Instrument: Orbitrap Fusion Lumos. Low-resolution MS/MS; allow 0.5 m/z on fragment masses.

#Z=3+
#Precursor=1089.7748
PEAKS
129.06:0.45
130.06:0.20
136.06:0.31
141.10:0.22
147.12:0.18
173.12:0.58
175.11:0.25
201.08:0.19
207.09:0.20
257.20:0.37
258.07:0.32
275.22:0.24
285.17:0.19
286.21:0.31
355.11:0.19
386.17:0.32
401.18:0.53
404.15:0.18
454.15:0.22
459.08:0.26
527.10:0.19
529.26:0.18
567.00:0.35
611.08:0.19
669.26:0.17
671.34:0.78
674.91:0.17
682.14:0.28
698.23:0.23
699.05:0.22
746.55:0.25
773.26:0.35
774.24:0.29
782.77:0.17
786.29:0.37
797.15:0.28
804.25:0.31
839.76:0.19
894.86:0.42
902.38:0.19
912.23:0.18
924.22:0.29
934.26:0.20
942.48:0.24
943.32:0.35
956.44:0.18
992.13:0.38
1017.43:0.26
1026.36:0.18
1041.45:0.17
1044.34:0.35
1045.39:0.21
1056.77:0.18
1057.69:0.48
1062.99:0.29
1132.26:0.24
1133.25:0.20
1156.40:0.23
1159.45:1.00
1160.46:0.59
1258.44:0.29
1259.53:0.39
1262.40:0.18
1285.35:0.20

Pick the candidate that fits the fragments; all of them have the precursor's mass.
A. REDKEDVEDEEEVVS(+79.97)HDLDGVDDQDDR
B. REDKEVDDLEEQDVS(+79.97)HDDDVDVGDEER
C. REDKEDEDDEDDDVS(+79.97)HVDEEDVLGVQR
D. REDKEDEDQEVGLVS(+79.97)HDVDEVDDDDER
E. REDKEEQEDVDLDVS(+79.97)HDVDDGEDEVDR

Option C. Matching the b and y ions to the spectrum gives 7 for A, 6 for B, 19 for C, 9 for D and 9 for E.

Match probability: 99%
Interpreted peaks:
ion	m/z
a1	129.06
y1	175.11
b3²⁺	201.08
y2-H2O	285.17
b2	286.21
b3	401.18
y4	459.08
b4	529.26
b9²⁺	567.00
y6	671.34
b12²⁺	746.55
b6	773.26
y7	786.29
b13²⁺	804.25
b7	902.38
b8	1017.43
y9	1044.34
y9 M+1	1045.39
b9	1132.26
b9 M+1	1133.25
y10	1159.45
y10 M+1	1160.46
y11	1258.44